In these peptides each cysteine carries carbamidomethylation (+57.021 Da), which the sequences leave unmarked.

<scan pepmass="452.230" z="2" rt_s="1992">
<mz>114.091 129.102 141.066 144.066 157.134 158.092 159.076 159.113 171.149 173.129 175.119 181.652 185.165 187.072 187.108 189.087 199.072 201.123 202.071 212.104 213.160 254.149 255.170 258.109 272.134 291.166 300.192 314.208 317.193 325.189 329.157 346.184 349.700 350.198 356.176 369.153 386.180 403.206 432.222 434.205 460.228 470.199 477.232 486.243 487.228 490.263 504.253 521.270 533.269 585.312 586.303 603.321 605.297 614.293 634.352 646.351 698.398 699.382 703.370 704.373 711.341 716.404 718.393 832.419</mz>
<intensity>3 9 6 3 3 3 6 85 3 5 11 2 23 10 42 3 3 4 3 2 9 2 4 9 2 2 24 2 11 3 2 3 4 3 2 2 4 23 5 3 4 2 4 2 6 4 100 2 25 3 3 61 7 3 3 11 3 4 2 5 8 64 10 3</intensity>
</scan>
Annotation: 175.119 y(1); 317.193 y(3); 432.222 y(4); 533.269 y(5); 646.351 y(6); 832.419 y(8); 187.072 b(2); 258.109 b(3); 158.092 y(1)-NH3; 699.382 y(7)-H2O; 350.198 y(7)-H2O^2+; 159.076 a(2)
Best match: ADALTDAAR [99%]
Elemental formula: C36H62N12O15
Calculated monoisotopic mass: 902.4458 Da
Intensity explained: 15%
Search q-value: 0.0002
Organism: Mycobacterium tuberculosis
Precursor neutral mass: 902.445 Da
Residues whose order the peaks leave open: none
Apparently also in the isolation window: SVLVTGGNR, 2+, precursor 451.76. Ions: 187.108 b(2); 300.192 b(3); 346.184 y(3); 403.206 y(4); 504.253 y(5); 603.321 y(6); 716.404 y(7)

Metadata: Biological source: Mycobacterium tuberculosis H37Rv. Protein digestion was performed with trypsin. MS/MS acquired on Orbitrap Eclipse.